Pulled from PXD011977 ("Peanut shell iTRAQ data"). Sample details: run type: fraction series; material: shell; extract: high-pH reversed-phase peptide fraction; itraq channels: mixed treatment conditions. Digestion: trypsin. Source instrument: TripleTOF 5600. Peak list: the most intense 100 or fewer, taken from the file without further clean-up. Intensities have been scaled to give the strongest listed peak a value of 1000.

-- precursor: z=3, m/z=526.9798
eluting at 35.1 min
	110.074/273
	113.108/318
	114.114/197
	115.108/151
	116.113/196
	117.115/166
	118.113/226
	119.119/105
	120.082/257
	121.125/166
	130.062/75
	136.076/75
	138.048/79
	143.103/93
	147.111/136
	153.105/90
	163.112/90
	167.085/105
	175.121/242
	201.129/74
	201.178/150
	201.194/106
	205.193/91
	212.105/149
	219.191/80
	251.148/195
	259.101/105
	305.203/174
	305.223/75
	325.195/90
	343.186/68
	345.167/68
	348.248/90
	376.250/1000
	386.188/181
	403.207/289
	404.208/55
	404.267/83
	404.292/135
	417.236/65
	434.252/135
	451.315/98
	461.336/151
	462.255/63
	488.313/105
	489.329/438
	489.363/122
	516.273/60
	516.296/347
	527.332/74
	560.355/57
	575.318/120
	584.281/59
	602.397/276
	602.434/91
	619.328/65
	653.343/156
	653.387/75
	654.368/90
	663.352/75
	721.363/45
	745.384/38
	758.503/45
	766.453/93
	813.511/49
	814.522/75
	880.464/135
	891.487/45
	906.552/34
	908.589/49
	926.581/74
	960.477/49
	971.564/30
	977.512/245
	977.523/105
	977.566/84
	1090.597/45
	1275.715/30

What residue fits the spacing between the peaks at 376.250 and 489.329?
The residue matching the gap of 113.079 is leucine or isoleucine (L/I), residue mass 113.084.

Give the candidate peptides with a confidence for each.
(itraq8)-AIIPNLHLPMR (prob. 0.99)

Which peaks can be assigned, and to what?
y1 at 175.121, y3 at 403.207, y4 at 516.296, y5 at 653.343, y6 at 766.453, y7 at 880.464, y8 at 977.523, y9 at 1090.597, b1 at 376.250, b2 at 489.329, b5 at 813.511, b6 at 926.581, y3-NH3 at 386.188, b6-H2O at 908.589, a1 at 348.248, a2 at 461.336, int. LH at 251.148, H immonium at 110.074, reporter ion at 113.108, reporter ion at 114.114, reporter ion at 115.108, reporter ion at 116.113, reporter ion at 117.115, reporter ion at 118.113, reporter ion at 119.119, y3 M+1 at 404.208

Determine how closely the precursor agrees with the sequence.
theoretical_mz=526.9867; error=-13.1 ppm.

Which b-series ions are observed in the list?
b1, b2, b5 and b6.